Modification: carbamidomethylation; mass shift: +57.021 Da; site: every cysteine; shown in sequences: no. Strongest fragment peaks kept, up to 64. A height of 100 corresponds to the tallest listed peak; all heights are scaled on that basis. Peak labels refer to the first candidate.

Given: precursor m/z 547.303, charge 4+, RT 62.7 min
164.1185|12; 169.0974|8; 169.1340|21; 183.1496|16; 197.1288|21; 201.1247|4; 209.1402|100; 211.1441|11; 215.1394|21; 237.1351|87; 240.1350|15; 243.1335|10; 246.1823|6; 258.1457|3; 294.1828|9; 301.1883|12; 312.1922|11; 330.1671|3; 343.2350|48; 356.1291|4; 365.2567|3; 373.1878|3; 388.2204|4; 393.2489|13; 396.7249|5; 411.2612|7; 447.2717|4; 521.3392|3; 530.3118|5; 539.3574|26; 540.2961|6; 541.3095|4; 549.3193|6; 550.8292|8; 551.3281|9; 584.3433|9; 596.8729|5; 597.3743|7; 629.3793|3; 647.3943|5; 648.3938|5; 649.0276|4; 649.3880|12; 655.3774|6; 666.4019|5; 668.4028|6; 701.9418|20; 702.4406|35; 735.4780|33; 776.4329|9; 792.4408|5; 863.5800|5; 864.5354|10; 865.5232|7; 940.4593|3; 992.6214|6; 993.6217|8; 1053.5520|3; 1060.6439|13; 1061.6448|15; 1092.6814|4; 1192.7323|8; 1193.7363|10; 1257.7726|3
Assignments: y3 = 301.1883 | y4 = 388.2204 | y6 = 584.3433 | y7 = 655.3774 | y8 = 792.4408 | y8^2 = 396.7249 | b2 = 243.1335 | a2 = 215.1394 | a3 = 312.1922
Suggested sequence: IEPALKEENSALVHAPVSPGK 90%
Modifications: none | Formula: C97H160N26O31 | Theoretical neutral mass: 2185.1743 Da | Intensity explained: 11% | Protein's organism: Bombyx mori | Precursor neutral mass: 2185.183 Da | Stretches of unproven order: I1-E2, P3-V13, P16-V17, P19-K21
Further peaks fit a co-eluting peptide: HVPITVEKPVPVPVK, charge 3, m/z 547.00; its peaks: b2 = 237.1351 | y2 = 246.1823 | y3 = 343.2350 | b4 = 447.2717 | y5 = 539.3574 | b6 = 647.3943 | y7 = 735.4780 | b7 = 776.4329 | y8 = 863.5800 | y9 = 992.6214 | y11 = 1192.7323

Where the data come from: The sample under study is from Bombyx mori. The sample: material: whole animal; time: pupa, day 3 post-pupation; stage: pupa. Protein digestion was performed with trypsin. MS2 spectra: HCD, acquired on Orbitrap Exploris 480.